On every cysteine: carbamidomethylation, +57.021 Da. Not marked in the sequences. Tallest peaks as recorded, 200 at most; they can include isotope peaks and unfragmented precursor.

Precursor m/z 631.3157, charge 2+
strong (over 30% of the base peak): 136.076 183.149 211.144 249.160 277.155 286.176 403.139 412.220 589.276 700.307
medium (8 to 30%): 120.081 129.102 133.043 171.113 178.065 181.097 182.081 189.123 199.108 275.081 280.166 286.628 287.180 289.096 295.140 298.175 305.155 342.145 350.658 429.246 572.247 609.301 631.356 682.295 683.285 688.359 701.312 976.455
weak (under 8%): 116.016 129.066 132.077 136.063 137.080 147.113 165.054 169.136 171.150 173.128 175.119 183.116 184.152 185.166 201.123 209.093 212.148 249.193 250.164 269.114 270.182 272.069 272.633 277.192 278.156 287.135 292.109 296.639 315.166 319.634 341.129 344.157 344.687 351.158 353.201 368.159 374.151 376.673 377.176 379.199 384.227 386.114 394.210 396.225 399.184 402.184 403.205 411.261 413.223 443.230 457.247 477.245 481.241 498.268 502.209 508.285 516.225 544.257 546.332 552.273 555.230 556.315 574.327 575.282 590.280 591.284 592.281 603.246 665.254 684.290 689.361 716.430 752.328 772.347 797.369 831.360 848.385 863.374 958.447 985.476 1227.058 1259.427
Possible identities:
1) IYPTVNCQPLG (secure)
Modifications: only the fixed ones; Formula: C56H88N14O17S; Monoisotopic mass: 1260.6173 Da; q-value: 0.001; Protein: Kininogen-1 (KNG1, P01042); Residues: 364-374; Taxon: Homo sapiens; Measured neutral mass: 1260.617 Da; Residues whose order the peaks leave open: I1-Y2, P3-V5, C7-Q8, L10-G11
Labelled peaks: C(cam) immonium = 133.043; Y immonium = 136.076; Y immonium isotope = 137.080; y2-18 = 171.113; y2 = 189.123; a2 = 249.160; a2 isotope = 250.164; b2 = 277.155; b2 isotope = 278.156; int. PTV-18 = 280.166; y3 = 286.176; y3 isotope = 287.180; int. PTV = 298.175; int. TVN = 315.166; int. VNC = 374.151; y4-18 = 396.225; int. NCQ = 403.139; int. PTVN = 412.220; int. PTVN isotope = 413.223; b4-18 = 457.247; int. VNCQ = 502.209; a5 = 546.332; b5-18 = 556.315; int. PTVNC = 572.247; b5 = 574.327; b6 = 688.359; b6 isotope = 689.361; int. PTVNCQ = 700.307; int. PTVNCQ isotope = 701.312; b8-18 = 958.447; b8 = 976.455; y9 = 985.476

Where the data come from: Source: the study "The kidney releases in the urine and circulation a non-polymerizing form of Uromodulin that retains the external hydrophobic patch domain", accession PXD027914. Source organism: Homo sapiens. The sample: material: urine; method: Orbitrap Exploris 480, FAIMS 3 compensation voltages, 180 min gradient. Protease used: trypsin. MS/MS fragmentation: HCD.